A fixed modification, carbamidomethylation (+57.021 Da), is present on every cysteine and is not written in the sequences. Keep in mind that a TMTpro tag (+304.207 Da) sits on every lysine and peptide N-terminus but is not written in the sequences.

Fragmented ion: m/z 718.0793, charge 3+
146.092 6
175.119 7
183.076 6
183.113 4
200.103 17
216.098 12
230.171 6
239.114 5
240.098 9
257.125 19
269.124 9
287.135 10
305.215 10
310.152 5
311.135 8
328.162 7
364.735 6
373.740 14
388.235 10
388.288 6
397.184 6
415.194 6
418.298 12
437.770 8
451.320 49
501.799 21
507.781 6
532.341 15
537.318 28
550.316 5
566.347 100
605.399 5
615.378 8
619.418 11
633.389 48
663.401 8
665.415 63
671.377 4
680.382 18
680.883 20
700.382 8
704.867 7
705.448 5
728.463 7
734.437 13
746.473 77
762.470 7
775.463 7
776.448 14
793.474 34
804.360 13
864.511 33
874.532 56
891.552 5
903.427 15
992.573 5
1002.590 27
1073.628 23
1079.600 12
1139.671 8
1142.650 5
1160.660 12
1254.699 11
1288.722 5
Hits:
#1 LNTLQQASQAQVDK, probability 0.99
Mods: only the fixed ones
Formula: C80[13C]14H160N22[15N]4O30
Matched intensity: 70%
Cleavages seen: 13 of 13
Organism: Mus musculus
Order not shown by the fragments: none
Labelled peaks: y1 at 451.320, y2 at 566.347, y3 at 665.415, y4 at 793.474, y5 at 864.511, y6 at 992.573, y7 at 1079.600, b1 at 418.298, b2 at 532.341, b3 at 633.389, b4 at 746.473, b5 at 874.532, b6 at 1002.590, b7 at 1073.628, b8 at 1160.660, b9 at 1288.722, y4-H2O at 775.463, y4-NH3 at 776.448, y4-H2O^2 at 388.235, b3-H2O at 615.378, b4-H2O at 728.463, b8-H2O at 1142.650, a3 at 605.399, QA internal at 200.103, NT internal at 216.098, QQ internal at 257.125, QAS-H2O internal at 269.124, QAS internal at 287.135, QQA internal at 328.162, QQAS internal at 415.194, cleaved tag at 305.215

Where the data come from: This sample is of Mus musculus origin. Conditions of this sample: extract: streptavidin-enriched biotinylated proteins; fraction: fraction 7. Proteolysis was carried out with trypsin. Fragmentation type: HCD.